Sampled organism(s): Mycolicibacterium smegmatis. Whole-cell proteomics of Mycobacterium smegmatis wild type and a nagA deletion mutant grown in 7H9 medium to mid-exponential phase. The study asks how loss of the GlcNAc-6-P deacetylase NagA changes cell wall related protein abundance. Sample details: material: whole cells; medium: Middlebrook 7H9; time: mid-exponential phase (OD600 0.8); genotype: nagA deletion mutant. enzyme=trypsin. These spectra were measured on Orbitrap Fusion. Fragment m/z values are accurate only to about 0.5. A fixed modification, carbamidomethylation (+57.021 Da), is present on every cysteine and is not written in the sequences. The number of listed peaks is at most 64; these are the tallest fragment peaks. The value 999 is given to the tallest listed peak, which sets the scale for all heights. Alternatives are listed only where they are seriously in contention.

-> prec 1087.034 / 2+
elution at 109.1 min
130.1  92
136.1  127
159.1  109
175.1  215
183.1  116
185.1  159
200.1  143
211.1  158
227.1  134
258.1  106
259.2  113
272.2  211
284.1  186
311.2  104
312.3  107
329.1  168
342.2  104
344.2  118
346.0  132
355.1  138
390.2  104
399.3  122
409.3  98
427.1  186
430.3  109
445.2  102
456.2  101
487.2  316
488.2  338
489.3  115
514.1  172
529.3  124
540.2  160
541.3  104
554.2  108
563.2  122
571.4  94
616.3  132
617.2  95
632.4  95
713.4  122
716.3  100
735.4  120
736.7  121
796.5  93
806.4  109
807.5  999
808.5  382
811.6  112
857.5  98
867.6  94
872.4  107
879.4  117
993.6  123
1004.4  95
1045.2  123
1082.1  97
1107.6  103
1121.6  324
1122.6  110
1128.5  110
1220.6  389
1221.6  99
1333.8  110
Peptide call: FYADDDLIVGAADPFQLFR (fairly high, 90%)
Mods: none; Molecular formula: C102H145N23O30; Calculated monoisotopic mass: 2172.0528 Da; Share of listed intensity explained: 30%; Source protein: L-rhamnose isomerase (MSMEI_0573, I7G3K2)
Assigned peaks:
  175.1 y1
  807.5 y6
  993.6 y8
  1121.6 y10
  1220.6 y11
  1333.8 y12
  311.2 b2
  136.1 imm. Y
  808.5 y6 isotope
  1122.6 y10 isotope
  1221.6 y11 isotope